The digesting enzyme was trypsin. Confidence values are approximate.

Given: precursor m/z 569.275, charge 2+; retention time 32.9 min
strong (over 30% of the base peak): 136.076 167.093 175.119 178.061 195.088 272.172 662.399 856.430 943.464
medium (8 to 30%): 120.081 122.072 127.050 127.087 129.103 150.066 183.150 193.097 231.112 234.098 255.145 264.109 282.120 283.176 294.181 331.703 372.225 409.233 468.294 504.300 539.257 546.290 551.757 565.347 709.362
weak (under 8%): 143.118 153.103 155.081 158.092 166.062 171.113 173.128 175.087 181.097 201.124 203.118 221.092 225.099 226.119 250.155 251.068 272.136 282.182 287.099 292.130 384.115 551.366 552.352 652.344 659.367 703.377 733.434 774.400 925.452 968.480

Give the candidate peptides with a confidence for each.
GHSFGISYNR, probability 0.99

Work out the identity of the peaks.
175.12 [y1] | 539.26 [y4] | 652.34 [y5] | 709.36 [y6] | 856.43 [y7] | 943.46 [y8] | 195.09 [b2] | 282.12 [b3] | 158.09 [y1-17] | 272.14 [y2-17] | 925.45 [y8-18] | 264.11 [b3-18] | 167.09 [a2] | 143.12 [internal GI-28] | 171.11 [internal GI] | 173.13 [internal IS-28] | 201.12 [internal IS] | 225.10 [internal HS] | 292.13 [internal SFG] | 120.08 [imm F] | 136.08 [imm Y]
Likely co-fragmented peptide: GGGDDAPPPVPR, 2+, precursor 567.78. Ions: 272.17 [y2] | 287.10 [b4] | 468.29 [y4] | 565.35 [y5] | 662.40 [y6] | 733.43 [y7]